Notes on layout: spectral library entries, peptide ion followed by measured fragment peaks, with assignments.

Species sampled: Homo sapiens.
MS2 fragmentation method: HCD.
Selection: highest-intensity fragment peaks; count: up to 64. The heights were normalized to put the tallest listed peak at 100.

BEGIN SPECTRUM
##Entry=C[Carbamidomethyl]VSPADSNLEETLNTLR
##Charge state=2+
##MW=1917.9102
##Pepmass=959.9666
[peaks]
133.043 = 14% a1
141.102 = 13% int. PA-28
147.076 = 13%
169.097 = 15% int. PA
175.118 = 23% y1
185.091 = 7% int. SP
199.180 = 7%
215.084 = 15%
218.058 = 14%
219.133 = 20%
232.111 = 100% a2
248.123 = 17%
256.127 = 14% int. SPA
258.089 = 27%
260.105 = 61% b2
284.124 = 25% int. PAD
288.204 = 12% y2
329.127 = 7% b3-18
330.111 = 13%
347.137 = 63% b3
371.154 = 26% int. SPAD
389.250 = 19% y3
503.294 = 28% y4
507.234 = 25%
583.236 = 26%
598.284 = 6% int. PADSNL
616.377 = 12% y5
630.258 = 13% b6
717.420 = 27% y6
749.338 = 13%
772.333 = 13%
777.889 = 6% y14-18^2+
778.386 = 18% y14-17^2+
786.893 = 60% y14^2+
790.347 = 14%
791.360 = 11%
817.321 = 6%
821.902 = 7% y15-17^2+
830.418 = 29% y15^2+
846.467 = 43% y7
951.465 = 7% p-17^2+
951.953 = 6%
962.042 = 18%
975.505 = 81% y8
986.468 = 13%
1074.396 = 22%
1076.497 = 6%
1088.597 = 27% y9
1130.530 = 6%
1131.513 = 6%
1202.631 = 23% y10
1203.639 = 25% y10 isotope
1289.669 = 53% y11
1291.696 = 7%
1300.591 = 23%
1301.573 = 15%
1333.669 = 7%
1404.690 = 35% y12
1405.672 = 25%
1475.723 = 20% y13
1542.745 = 12%
1555.773 = 12% y14-17
1572.787 = 84% y14
1659.821 = 36% y15
END SPECTRUM
Estimated confidence: probable

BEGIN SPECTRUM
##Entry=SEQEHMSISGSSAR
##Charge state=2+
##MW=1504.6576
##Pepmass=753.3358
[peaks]
110.071 = 39% H immonium
115.086 = 5%
116.070 = 5%
129.102 = 17%
147.076 = 6%
147.112 = 8%
175.119 = 38% y1
189.086 = 13% a2
199.108 = 4%
217.081 = 20% b2
226.118 = 15%
227.101 = 21%
240.098 = 5% int. EQ-18
241.079 = 5%
258.107 = 13% int. EQ
267.107 = 5% int. EH
269.106 = 6% int. HM
272.171 = 7%
345.139 = 8% b3
474.181 = 16% b4
477.239 = 13% y5
516.745 = 39% y10^2+
554.278 = 4%
564.272 = 45% y6
578.319 = 4%
581.268 = 8% y11^2+
583.245 = 20% a5
608.350 = 6%
610.289 = 5%
611.241 = 38% b5
611.330 = 5%
636.296 = 6% y12-18^2+
636.788 = 26% y12-17^2+
642.353 = 14%
645.297 = 24% y12^2+
646.308 = 4%
649.358 = 5%
650.330 = 32%
651.320 = 4%
667.333 = 69%
677.349 = 18% y7
682.831 = 24%
705.858 = 18%
715.303 = 5%
722.346 = 5%
737.351 = 7%
742.277 = 30% b6
744.329 = 25% p-18^2+
744.822 = 29% p-17^2+
746.342 = 5%
750.406 = 8%
764.386 = 100% y8
829.314 = 6% b7
853.435 = 5%
865.428 = 19%
895.425 = 74% y9
942.392 = 6% b8
994.473 = 14%
1029.416 = 5% b9
1032.480 = 40% y10
1107.555 = 12%
1139.529 = 16%
1161.516 = 21% y11
1289.571 = 6% y12
END SPECTRUM
Estimated confidence: secure

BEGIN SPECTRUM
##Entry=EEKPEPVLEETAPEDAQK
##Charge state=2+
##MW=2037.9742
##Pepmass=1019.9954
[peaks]
175.106 = 8%
185.092 = 19%
185.165 = 19% int. VL-28
191.102 = 23%
203.102 = 37%
213.160 = 16% int. VL
227.102 = 18% int. PE
240.133 = 7%
242.113 = 7%
244.092 = 45%
258.144 = 8% y2-17
259.091 = 8% b2
274.140 = 10%
292.150 = 24%
341.217 = 18%
342.128 = 9% int. PED
343.160 = 48%
346.208 = 30% y3
414.155 = 7%
427.253 = 8%
456.242 = 53%
461.234 = 20% y4
527.318 = 9%
555.310 = 39%
577.368 = 7%
586.245 = 19%
595.270 = 17% b5-18
598.200 = 9%
613.279 = 26% b5
622.267 = 23%
626.349 = 22%
657.282 = 9%
687.329 = 68% y6
693.301 = 19% b6-17
705.833 = 21%
711.287 = 27%
713.854 = 10% y13^2+
740.385 = 21%
756.284 = 8%
757.290 = 18%
760.920 = 18%
782.316 = 8%
821.395 = 8%
859.409 = 20% y8
890.953 = 24% y16^2+
956.484 = 10%
966.466 = 9%
988.454 = 24% y9
1010.991 = 74% p-18^2+
1011.491 = 100% p-17^2+
1022.508 = 9%
1051.519 = 8% b9
1079.499 = 15%
1117.495 = 17% y10
1198.552 = 77%
1200.576 = 21%
1230.578 = 19% y11
1342.532 = 9%
1426.708 = 54% y13
1561.672 = 9%
1652.810 = 70% y15
1653.792 = 62%
1676.750 = 9% b15-17
2078.215 = 8%
END SPECTRUM
Estimated confidence: secure

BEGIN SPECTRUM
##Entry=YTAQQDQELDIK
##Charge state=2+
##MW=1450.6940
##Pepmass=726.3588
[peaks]
110.072 = 9%
129.103 = 14% y1-18
130.087 = 16% y1-17
136.077 = 79% Y immonium
145.098 = 9% int. TA-28
147.114 = 43% y1
173.093 = 10% int. TA
183.077 = 16%
192.103 = 58%
200.104 = 35% int. AQ
202.088 = 8%
223.156 = 13%
230.083 = 8%
237.125 = 100% a2
240.099 = 12% int. QE-18
242.188 = 8% y2-18
244.095 = 8% int. QD
247.109 = 76% b2-18
251.151 = 8%
257.126 = 9% int. QQ
258.109 = 8% int. QE
260.198 = 79% y2
265.120 = 67% b2
301.152 = 9% int. TAQ
318.147 = 47% b3-18
353.184 = 21%
355.127 = 10%
372.154 = 10% int. QQD
375.226 = 48% y3
464.217 = 17% b4
483.186 = 8%
484.170 = 10%
486.220 = 9% int. DQEL
488.310 = 32% y4
549.778 = 26% y9-18^2+
558.784 = 13% y9^2+
576.782 = 13%
585.788 = 8% y10-17^2+
592.277 = 9% b5
594.303 = 9% y10^2+
601.249 = 11%
612.234 = 10%
617.354 = 27% y5
644.821 = 8% y11^2+
717.345 = 9%
728.389 = 16% y6-17
729.295 = 12%
745.415 = 31% y6
839.355 = 8%
860.441 = 82% y7
928.402 = 12%
970.488 = 17% y8-18
971.475 = 51% y8-17
988.500 = 98% y8
1095.486 = 13%
1098.545 = 10% y9-18
1099.533 = 46% y9-17
1116.560 = 32% y9
1136.525 = 11%
1152.554 = 9%
1170.574 = 9% y10-17
1187.597 = 91% y10
1192.515 = 9% b10
1288.636 = 17% y11
END SPECTRUM
Estimated confidence: secure